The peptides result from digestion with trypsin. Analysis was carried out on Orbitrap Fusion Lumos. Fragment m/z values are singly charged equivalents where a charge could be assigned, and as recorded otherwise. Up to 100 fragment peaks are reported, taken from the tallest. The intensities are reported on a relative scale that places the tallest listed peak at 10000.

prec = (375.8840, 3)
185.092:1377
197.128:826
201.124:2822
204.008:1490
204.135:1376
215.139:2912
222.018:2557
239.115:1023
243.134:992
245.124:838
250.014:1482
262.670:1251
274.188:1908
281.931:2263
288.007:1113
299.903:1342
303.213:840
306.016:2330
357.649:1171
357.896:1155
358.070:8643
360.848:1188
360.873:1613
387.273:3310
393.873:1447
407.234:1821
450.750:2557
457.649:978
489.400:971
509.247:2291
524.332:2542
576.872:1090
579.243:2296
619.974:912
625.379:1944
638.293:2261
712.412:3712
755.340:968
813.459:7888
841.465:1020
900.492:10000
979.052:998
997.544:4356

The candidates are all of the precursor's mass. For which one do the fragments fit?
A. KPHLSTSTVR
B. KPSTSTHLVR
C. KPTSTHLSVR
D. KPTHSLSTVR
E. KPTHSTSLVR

B
Matching the b and y ions to the spectrum gives 4 for A, 11 for B, 5 for C, 4 for D and 5 for E.

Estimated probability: 0.99
Peak identities:
185.09 → internal PS
239.12 → internal TH
262.67 → y4++
274.19 → y2+
387.27 → y3+
407.23 → y7++
450.75 → y8++
524.33 → y4+
625.38 → y5+
712.41 → y6+
813.46 → y7+
900.49 → y8+
997.54 → y9+